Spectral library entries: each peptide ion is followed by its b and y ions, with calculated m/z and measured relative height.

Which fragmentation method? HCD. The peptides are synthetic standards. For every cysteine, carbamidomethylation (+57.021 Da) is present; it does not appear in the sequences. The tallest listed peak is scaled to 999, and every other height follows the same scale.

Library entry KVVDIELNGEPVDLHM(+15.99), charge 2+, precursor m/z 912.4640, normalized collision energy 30
727.344 Th / 999 "y6"
303.112 Th / 889 "y2"
416.196 Th / 559 "y3"
1097.584 Th / 500 "b10"
442.266 Th / 470 "b4"
1027.451 Th / 390 "y9"
913.408 Th / 380 "y8"
166.053 Th / 370 "y1"
555.350 Th / 350 "b5"
848.417 Th / 340 "y15 2+"
684.393 Th / 310 "b6"
797.477 Th / 300 "b7"
531.223 Th / 280 "y4"
829.941 Th / 280 "b15 2+"
327.239 Th / 250 "b3"
1140.535 Th / 240 "y10"
1269.578 Th / 200 "y11"
228.171 Th / 170 "b2"
911.520 Th / 160 "b8"
1382.662 Th / 150 "y12"
1408.732 Th / 140 "b13"
856.387 Th / 120 "y7"
1521.816 Th / 90 "b14"
1497.689 Th / 70 "y13"

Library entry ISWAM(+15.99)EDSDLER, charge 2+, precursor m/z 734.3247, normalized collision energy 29
1081.447 Th / 999 "y9"
1010.410 Th / 909 "y8"
734.332 Th / 889 "y6"
863.374 Th / 769 "y7"
634.267 Th / 579 "y10 2+"
619.305 Th / 440 "y5"
417.246 Th / 270 "y3"
175.119 Th / 230 "y1"
505.708 Th / 200 "y8 2+"
201.123 Th / 180 "b2"
541.227 Th / 170 "y9 2+"
677.783 Th / 170 "y11 2+"
1267.526 Th / 170 "y10"
1354.558 Th / 150 "y11"
387.203 Th / 140 "b3"
304.162 Th / 130 "y2"
458.240 Th / 120 "b4"
532.273 Th / 100 "y4"
605.275 Th / 40 "b5"
849.345 Th / 20 "b7"
1051.404 Th / 10 "b9"

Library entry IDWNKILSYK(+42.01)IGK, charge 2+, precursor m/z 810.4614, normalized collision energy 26
696.406 Th / 999 "y11 2+"
850.503 Th / 799 "y7"
963.587 Th / 639 "y8"
737.419 Th / 569 "y6"
204.134 Th / 420 "y2"
770.420 Th / 380 "b6"
753.919 Th / 350 "y12 2+"
883.504 Th / 260 "b7"
317.218 Th / 240 "y3"
1091.682 Th / 240 "y9"
487.324 Th / 170 "y4"
657.336 Th / 170 "b5"
1205.725 Th / 170 "y10"
1303.704 Th / 170 "b10"
603.366 Th / 160 "y10 2+"
1416.789 Th / 130 "b11"
529.241 Th / 110 "b4"
650.387 Th / 100 "y5"
652.356 Th / 80 "b10 2+"
415.198 Th / 50 "b3"
546.345 Th / 50 "y9 2+"
970.536 Th / 50 "b8"
147.113 Th / 40 "y1"
229.118 Th / 40 "b2"
1133.599 Th / 40 "b9"